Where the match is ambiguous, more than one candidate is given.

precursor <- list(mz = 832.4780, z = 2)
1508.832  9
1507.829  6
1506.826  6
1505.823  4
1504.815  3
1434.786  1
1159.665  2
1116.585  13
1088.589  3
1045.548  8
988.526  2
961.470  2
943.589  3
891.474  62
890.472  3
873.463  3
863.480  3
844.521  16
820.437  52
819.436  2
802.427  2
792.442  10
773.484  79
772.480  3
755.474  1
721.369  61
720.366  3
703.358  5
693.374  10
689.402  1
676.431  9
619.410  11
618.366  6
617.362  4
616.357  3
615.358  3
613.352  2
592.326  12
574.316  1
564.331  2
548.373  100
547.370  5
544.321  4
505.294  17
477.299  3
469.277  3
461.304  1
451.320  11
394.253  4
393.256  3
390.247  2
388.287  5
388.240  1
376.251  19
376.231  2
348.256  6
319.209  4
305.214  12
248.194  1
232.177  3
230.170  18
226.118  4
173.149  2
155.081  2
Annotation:
* 451.320 = y1 +K(tmtpro)
* 548.373 = y2 +P
* 619.410 = y3 +A
* 676.431 = y4 +G
* 773.484 = y5 +P
* 844.521 = y6 +A
* 943.589 = y7 +V
* 1159.665 = y9 +SE
* 376.251 = b1 +(tmtpro)-A
* 505.294 = b2 +E
* 592.326 = b3 +S
* 721.369 = b4 +E
* 820.437 = b5 +V
* 891.474 = b6 +A
* 988.526 = b7 +P
* 1045.548 = b8 +G
* 1116.585 = b9 +A
* 574.316 = b3-H2O
* 703.358 = b4-H2O
* 802.427 = b5-H2O
* 873.463 = b6-H2O
* 348.256 = a1
* 477.299 = a2
* 564.331 = a3
* 693.374 = a4
* 792.442 = a5
* 863.480 = a6
* 1088.589 = a9
* 155.081 = internal PG
* 226.118 = internal APG
* 305.214 = intact tag
Hits:
1. (tmtpro)-AESEVAPGAPK(tmtpro) (prob. 0.99)
Precursor error: -1.4 ppm
Intensity explained: 82%
Backbone bonds with an ion: 10 of 10
Species: Mus musculus

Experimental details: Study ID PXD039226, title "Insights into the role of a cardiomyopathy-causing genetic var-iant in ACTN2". Taxon: Mus musculus. Conditions of this sample: strain: C57BL/6J; material: embryonic heart ventricle; time: embryonic day 15.5; multiplexed genotypes: wild type and homozygous Actn2 p.Met228Thr (6 each). Cleaved with trypsin. MS/MS acquired on Q Exactive HF.